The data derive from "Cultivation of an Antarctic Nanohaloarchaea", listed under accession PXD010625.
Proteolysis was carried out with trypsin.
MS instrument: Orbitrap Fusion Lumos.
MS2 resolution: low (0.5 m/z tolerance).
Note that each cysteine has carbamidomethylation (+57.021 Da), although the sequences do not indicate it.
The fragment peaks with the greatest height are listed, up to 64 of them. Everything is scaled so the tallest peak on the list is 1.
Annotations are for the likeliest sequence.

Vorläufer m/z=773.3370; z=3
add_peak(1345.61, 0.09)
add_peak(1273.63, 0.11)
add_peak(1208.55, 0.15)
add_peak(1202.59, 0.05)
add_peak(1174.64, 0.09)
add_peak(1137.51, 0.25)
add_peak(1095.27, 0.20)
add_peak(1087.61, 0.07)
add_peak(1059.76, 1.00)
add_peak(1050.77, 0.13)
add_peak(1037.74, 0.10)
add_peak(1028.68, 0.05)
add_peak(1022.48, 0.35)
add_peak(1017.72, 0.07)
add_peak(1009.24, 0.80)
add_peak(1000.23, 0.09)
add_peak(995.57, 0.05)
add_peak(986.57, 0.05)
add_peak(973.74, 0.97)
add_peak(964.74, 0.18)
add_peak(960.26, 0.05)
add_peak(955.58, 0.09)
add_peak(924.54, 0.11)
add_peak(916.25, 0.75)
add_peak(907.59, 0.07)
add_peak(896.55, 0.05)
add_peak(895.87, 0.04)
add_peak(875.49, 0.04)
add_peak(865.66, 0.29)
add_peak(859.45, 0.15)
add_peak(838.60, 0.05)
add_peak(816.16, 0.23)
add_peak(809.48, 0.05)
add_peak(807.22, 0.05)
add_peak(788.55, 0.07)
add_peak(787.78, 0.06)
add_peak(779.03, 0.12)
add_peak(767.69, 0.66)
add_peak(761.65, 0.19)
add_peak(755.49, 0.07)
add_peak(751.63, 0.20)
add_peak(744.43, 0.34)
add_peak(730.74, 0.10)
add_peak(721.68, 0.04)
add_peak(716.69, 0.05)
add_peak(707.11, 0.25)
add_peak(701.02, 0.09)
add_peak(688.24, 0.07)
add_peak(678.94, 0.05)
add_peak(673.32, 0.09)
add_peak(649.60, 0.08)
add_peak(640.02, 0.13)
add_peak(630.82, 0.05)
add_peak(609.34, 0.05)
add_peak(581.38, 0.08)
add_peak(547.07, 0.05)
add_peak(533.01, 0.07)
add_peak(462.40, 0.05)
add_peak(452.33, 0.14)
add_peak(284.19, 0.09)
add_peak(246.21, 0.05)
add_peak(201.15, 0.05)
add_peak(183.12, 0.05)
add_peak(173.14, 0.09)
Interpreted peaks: {"452.33": "y4", "581.38": "y5 +E", "744.43": "y6 +Y", "859.45": "y7 +D", "1022.48": "y8 +Y", "1137.51": "y9 +D", "1208.55": "y10 +A", "1345.61": "y11 +H", "751.63": "y12^2 +R", "816.16": "y13^2 +E", "865.66": "y14^2 +V", "916.25": "y15^2 +T", "973.74": "y16^2 +D", "1009.24": "y17^2 +A", "1059.76": "y18^2 +T", "707.11": "y18^3", "1095.27": "y19^2 +A", "201.15": "b2 +EA", "787.78": "b14^2", "964.74": "y16-H2O^2", "1000.23": "y17-H2O^2", "1050.77": "y18-H2O^2", "183.12": "b2-H2O", "284.19": "b3-H2O", "955.58": "b9-H2O", "640.02": "b12-H2O^2", "779.03": "b14-H2O^2", "173.14": "a2", "673.32": "y11^2 or y17^3", "730.74": "b13^2 or y19^3", "767.69": "precursor-H2O^3"}
Suggested sequence: EATADTVERHADYDYEYGGR
ID confidence: 99%
Alternatives: none close
Monoisotopic mass: 2316.9883 Da
Error: +0.4 ppm
Neutral mass: 2316.989 Da